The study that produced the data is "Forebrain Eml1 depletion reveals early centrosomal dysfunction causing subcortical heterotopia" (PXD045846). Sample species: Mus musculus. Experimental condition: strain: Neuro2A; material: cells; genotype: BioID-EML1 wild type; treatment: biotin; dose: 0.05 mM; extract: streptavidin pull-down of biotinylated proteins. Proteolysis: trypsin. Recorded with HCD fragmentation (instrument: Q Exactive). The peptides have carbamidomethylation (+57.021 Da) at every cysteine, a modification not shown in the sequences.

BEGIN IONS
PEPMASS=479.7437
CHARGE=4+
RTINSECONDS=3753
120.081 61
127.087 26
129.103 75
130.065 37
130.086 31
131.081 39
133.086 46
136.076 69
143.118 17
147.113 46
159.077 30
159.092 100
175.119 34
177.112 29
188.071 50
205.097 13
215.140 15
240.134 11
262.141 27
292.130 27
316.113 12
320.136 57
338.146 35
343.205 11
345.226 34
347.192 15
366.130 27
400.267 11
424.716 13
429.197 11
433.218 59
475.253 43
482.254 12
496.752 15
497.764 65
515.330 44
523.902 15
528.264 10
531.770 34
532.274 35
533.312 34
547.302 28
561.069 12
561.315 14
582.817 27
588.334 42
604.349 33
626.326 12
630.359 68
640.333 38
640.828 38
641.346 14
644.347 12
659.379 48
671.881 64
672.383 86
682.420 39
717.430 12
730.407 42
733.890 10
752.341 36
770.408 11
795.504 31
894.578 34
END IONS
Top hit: (fo)-HATLWDAVGHRPVWDK 0.75; or HAT(fo)LWDAVGHRPVWDK 0.10
Source protein: Echinoderm microtubule-associated protein-like 1 (Eml1, Q05BC3)
Position in protein: 565-580
Organism: Mus musculus
Observed mass: 1914.946 Da
Explained peaks (best match):
* 147.113 = y1
* 262.141 = y2
* 644.347 = y5
* 497.764 = y8++
* 547.302 = y9++
* 582.817 = y10++
* 640.333 = y11++
* 338.146 = b3
* 752.341 = b6
* 129.103 = y1-H2O
* 130.086 = y1-NH3
* 626.326 = y5-H2O
* 320.136 = b3-H2O
* 433.218 = b4-H2O
* 159.092 = immonium W